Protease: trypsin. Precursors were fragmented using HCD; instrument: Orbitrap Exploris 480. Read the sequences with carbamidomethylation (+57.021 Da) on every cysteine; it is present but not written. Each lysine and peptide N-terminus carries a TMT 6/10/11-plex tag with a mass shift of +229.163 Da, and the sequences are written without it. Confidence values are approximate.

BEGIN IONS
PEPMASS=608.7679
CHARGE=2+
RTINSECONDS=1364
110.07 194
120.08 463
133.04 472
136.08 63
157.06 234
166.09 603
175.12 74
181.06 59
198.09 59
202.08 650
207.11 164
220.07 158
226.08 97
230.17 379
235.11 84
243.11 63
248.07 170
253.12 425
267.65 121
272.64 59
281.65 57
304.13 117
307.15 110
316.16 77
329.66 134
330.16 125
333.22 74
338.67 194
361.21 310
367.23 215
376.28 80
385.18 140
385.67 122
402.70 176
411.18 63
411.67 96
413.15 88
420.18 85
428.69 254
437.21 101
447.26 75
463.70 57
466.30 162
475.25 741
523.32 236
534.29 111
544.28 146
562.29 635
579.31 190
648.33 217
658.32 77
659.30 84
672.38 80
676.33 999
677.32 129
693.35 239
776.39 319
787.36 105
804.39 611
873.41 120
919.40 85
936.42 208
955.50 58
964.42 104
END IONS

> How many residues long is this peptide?
A total of 8 residues.

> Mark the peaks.
166.09 -> y1, 253.12 -> y2, 413.15 -> y3, 361.21 -> b1, 475.25 -> b2, 562.29 -> b3, 676.33 -> b4, 804.39 -> b5, 964.42 -> b6, 235.11 -> y2-18, 544.28 -> b3-18, 658.32 -> b4-18, 659.30 -> b4-17, 787.36 -> b5-17, 333.22 -> a1, 447.26 -> a2, 534.29 -> a3, 648.33 -> a4, 776.39 -> a5, 936.42 -> a6, 220.07 -> int CS-28, 243.11 -> int NQ, 248.07 -> int CS, 120.08 -> imm F, 133.04 -> imm C(cam), 230.17 -> cleaved tag

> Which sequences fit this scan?
1. MNSNQCSF (0.99)

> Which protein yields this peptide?
ATP-dependent Clp protease ATP-binding subunit ClpX (AOB46_17480, A0A0N0ZTW7, Chryseobacterium indologenes), residues 1 to 8; the same sequence is also encoded elsewhere (other genes: 3).

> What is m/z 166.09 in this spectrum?
m/z 166.09 corresponds to y1, i.e. the last residue (F), charge 1+.

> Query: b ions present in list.
b1, b2, b3, b4, b5 and b6.